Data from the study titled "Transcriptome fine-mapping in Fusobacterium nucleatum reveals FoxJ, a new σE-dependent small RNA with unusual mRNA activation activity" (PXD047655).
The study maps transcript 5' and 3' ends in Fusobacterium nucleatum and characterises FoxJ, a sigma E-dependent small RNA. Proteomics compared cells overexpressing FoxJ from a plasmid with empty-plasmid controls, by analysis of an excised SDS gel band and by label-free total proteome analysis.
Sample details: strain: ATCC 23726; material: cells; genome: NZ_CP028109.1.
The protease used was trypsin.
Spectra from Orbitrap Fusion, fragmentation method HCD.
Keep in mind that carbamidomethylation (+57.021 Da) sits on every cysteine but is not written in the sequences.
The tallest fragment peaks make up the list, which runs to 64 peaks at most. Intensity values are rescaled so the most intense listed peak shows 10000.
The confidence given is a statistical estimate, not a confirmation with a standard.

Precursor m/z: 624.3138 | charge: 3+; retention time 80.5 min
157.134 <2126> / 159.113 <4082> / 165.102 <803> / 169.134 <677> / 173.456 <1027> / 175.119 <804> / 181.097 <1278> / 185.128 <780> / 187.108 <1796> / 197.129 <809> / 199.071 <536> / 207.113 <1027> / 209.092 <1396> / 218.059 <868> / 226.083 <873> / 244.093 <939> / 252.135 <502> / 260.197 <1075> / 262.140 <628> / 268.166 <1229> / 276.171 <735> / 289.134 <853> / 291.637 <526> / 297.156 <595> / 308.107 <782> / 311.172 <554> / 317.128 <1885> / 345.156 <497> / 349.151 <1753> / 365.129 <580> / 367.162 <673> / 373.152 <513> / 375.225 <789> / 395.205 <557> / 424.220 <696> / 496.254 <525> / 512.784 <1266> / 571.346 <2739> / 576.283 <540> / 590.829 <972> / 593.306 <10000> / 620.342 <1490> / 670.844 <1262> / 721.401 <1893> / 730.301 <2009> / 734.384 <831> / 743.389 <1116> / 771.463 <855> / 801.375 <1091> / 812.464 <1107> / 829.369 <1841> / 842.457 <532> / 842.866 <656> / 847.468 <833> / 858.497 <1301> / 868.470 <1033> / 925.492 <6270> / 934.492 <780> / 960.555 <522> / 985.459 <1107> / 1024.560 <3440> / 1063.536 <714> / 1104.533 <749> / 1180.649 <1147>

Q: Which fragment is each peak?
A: y1+ +R (175.12); y3+ +YG (395.21); y4+ +T (496.25); y5+ +P (593.31); y6+ +K (721.40); y7+ +F (868.47); y8+ +G (925.49); y9+ +V (1024.56); y9++ (512.78); y11+ +GV (1180.65); y11++ (590.83); y12++ +C (670.84); b3+ +QPA (297.16); y5-NH3+ (576.28); b2-NH3+ (209.09); b4-NH3+ (367.16); b7-H2O+ (730.30); b8-H2O+ (829.37); b10-H2O+ (985.46); internal CG (218.06); internal FK (276.17); internal FC (308.11); internal CGV (317.13); internal FCG (365.13)

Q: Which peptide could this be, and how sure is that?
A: QPASFCGVVGFKPTYGR 99%
Probable co-eluting peptide: ENFSSLPVIDK/2 at m/z 624.83, with b2+ (244.09); y2+ (262.14); y3+ (375.23); y5+ (571.35); y7+ (771.46); y8+ (858.50)